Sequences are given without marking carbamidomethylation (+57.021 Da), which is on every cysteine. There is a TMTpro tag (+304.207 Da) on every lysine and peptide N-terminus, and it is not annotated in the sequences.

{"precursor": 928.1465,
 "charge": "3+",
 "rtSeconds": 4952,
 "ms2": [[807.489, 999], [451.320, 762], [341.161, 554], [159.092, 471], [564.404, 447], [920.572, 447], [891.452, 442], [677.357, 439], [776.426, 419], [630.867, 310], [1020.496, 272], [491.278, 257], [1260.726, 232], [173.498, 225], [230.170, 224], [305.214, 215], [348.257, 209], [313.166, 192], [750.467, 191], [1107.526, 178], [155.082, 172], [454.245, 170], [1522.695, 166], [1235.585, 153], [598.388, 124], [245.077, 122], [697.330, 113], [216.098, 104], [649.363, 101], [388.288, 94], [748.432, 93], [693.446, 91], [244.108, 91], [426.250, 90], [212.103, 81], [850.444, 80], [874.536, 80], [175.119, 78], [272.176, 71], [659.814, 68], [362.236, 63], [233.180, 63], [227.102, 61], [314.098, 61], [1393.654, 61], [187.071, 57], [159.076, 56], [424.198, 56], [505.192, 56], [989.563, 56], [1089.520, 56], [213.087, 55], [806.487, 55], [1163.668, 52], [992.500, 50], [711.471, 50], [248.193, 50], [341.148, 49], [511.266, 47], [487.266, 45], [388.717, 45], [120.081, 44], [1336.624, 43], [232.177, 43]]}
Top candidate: GEWVDESQTGEPGWLGGELK, 0.99
Mods: only the fixed ones
Elemental formula: C112[13C]14H190N26[15N]4O40
Intensity explained: 78%
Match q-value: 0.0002
Interpreted peaks: {"y1": 451.320, "y2": 564.404, "y3": 693.446, "y4": 750.467, "y5": 807.489, "y6": 920.572, "y8": 1163.668, "y9": 1260.726, "y9++": 630.867, "b1": 362.236, "b2": 491.278, "b3": 677.357, "b4": 776.426, "b5": 891.452, "b6": 1020.496, "b7": 1107.526, "b8": 1235.585, "b9": 1336.624, "b10": 1393.654, "b11": 1522.695, "b7-H2O": 1089.520, "a3": 649.363, "a4": 748.432, "a6": 992.500, "int. PG": 155.082, "int. TG": 159.076, "int. GE": 187.071, "int. SQ": 216.098, "int. EP": 227.102, "int. GW": 244.108, "int. DE": 245.077, "int. GEPG": 341.148, "int. PGW": 341.161, "int. PGWL": 454.245, "int. PGWLG": 511.266, "imm(W)": 159.092, "whole tag": 305.214}

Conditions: The biological material was derived from Rattus norvegicus. Recorded for this sample: material: whole brain. The protease here was trypsin. Instrument and fragmentation method: Orbitrap Fusion, HCD.